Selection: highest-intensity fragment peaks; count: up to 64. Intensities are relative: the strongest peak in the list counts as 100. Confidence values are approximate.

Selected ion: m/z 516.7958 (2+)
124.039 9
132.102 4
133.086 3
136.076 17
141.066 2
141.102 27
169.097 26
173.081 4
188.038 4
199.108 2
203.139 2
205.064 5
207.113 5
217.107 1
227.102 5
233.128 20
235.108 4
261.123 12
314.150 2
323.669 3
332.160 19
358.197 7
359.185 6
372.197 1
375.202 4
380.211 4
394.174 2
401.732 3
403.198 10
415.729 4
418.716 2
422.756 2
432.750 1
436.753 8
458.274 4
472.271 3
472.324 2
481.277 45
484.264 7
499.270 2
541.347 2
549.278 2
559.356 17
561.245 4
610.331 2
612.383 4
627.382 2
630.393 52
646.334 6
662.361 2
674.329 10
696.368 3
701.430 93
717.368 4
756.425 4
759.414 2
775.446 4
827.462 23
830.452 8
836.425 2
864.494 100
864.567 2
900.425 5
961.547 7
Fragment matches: 203.139 is y(2)+, 472.324 is y(4)+, 559.356 is y(5)+, 630.393 is y(6)+, 701.430 is y(7)+, 864.494 is y(8)+, 432.750 is y(8)++, 961.547 is y(9)+, 481.277 is y(9)++, 169.097 is b(2)+, 332.160 is b(3)+, 403.198 is b(4)+, 717.368 is b(7)+, 359.185 is b(7)++, 830.452 is b(8)+, 415.729 is b(8)++, 472.271 is b(9)++, 541.347 is y(5)-H2O+, 612.383 is y(6)-H2O+, 314.150 is b(3)-H2O+, 141.102 is a(2)+, 375.202 is a(4)+, 207.113 is int YA-CO, 233.128 is int PY-CO, 235.108 is int YA, 261.123 is int PY, 646.334 is int PYAASR, 136.076 is Imm-Y
Putative peptide: APYAASRLLA
ID confidence: 0.99
Chemical formula: C47H77N13O13
Theoretical neutral mass: 1031.5764 Da
Protein: Y+L amino acid transporter 1 (SLC7A7, Q9UM01)
Protein's organism: Homo sapiens
Likely co-fragmented peptide: GM[Oxidation]AERIPEL, 2+, precursor 516.26. Ions: 132.102 is y(1)+, 205.064 is b(2)+, 358.197 is y(3)+, 561.245 is b(5)+, 627.382 is y(5)+, 674.329 is b(6)+, 756.425 is y(6)+, 827.462 is y(7)+, 900.425 is b(8)+

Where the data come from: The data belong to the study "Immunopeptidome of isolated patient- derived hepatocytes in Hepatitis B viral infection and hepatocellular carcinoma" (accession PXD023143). Material from Homo sapiens was analysed. Experimental condition: extract: HLA-I bound peptides (immunoprecipitation). Was there a digestion step? No, the peptides were measured without protease treatment. Which instrument and fragmentation? Orbitrap Fusion Lumos and HCD.